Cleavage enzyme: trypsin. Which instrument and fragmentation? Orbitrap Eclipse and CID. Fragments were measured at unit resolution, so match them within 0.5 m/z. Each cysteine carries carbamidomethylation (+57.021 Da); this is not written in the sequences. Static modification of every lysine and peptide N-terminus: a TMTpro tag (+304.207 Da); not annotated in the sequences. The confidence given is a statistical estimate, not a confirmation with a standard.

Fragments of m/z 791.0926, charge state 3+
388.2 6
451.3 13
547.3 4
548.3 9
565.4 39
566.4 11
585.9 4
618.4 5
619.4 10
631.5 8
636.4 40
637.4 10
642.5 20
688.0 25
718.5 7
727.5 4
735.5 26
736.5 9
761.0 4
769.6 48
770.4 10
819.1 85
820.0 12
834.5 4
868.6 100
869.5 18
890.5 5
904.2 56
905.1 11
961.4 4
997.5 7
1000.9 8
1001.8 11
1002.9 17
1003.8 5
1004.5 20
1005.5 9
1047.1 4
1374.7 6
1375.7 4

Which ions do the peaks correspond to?
- y1 +K, 451.3
- y2 +N, 565.4
- y3 +A, 636.4
- y4 +V, 735.5
- y5 +V, 834.5
- y6 +Y, 997.5
- b4, 727.5
- b5 +Y, 890.5
- b6 +N, 1004.5
- b8²⁺ +PC, 631.5
- b9 +I, 1374.7
- b9²⁺, 688.0
- b10²⁺ +Y, 769.6
- b11²⁺ +V, 819.1
- b12²⁺ +V, 868.6
- b13²⁺ +A, 904.2
- y2-NH3, 548.3
- y3-H2O, 618.4
- y3-NH3, 619.4
- y4-NH3, 718.5
- y2+i, 566.4
- y3+i, 637.4
- y4+i, 736.5
- b6+i, 1005.5
- b9+i, 1375.7

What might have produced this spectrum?
1. SSTFYNPCIYVVANK (near certain, 99%)

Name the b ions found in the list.
b4, b5, b6, b8, b9, b10, b11, b12 and b13.